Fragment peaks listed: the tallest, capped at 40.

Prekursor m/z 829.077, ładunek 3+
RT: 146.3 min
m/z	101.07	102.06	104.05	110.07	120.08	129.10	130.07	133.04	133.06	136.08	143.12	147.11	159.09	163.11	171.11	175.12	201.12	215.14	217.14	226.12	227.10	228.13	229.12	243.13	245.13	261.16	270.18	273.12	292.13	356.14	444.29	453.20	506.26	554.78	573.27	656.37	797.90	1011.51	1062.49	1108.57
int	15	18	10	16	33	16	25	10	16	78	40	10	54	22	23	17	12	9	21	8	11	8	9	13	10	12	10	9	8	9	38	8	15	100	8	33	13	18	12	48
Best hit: MLSASTMLVQWEPPEEPN(+0.98)GLVR
Probability: 0.90
Alternative assignments: none close
Formula: C109H173N27O35S2
Share of listed intensity explained: 62%
Cleavages seen: 6 of 21
Source protein: Receptor-type tyrosine-protein phosphatase F (PTPRF, P10586)
Species: Homo sapiens
Order not shown by the fragments: M1-L2, S3-E12, P14-E16, P17-N18, G19-V21
Peak identities: 175.12 = y1; 444.29 = y4; 656.37 = y6; 1011.51 = y9; 506.26 = y9++; 1108.57 = y10; 554.78 = y10++; 245.13 = b2; 573.27 = b6-H2O; 217.14 = a2; 143.12 = int GL-CO; 171.11 = int GL; 201.12 = int LS; 227.10 = int EP; 228.13 = int VQ; 270.18 = int GLV; 356.14 = int PEE; 453.20 = int EPPE; 101.07 = imm. Q; 102.06 = imm. E; 104.05 = imm. M; 159.09 = imm. W

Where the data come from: Taxon: Homo sapiens. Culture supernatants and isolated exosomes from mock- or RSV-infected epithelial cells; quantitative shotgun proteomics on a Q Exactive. The peptides come from proteins digested with trypsin. The peptide ions were fragmented by HCD.